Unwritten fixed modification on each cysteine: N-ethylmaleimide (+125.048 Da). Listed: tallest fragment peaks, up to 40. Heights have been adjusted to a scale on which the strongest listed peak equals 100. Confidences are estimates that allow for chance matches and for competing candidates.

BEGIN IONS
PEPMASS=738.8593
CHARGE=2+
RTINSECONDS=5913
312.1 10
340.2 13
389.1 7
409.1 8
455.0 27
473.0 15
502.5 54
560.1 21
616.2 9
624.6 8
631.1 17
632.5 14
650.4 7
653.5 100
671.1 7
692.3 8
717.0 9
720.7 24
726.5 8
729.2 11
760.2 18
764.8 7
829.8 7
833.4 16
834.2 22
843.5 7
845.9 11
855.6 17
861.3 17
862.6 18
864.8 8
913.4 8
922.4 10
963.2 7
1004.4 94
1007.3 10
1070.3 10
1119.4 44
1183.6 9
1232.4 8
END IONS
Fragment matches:
y3	389.1
y5	631.1
y6	760.2
y8	1004.4
y8(2+)	502.5
y9	1119.4
y9(2+)	560.1
y10	1232.4
b4	473.0
b4-18	455.0
b9-18	1070.3
Likeliest peptide: EDIDPFEEIIEK, secure
Modifications: none
Precursor mass error: +0.6 ppm
Explained intensity: 43%
Backbone bonds with an ion: 6 of 11
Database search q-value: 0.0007
Measured neutral mass: 1475.704 Da
Order not shown by the fragments: E1-D2, P5-F6, E8-I9, I10-K12

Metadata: Enzyme used for proteolysis: trypsin. Data were collected with CID fragmentation on Orbitrap Fusion Lumos. MS2 resolution: low (0.5 m/z tolerance).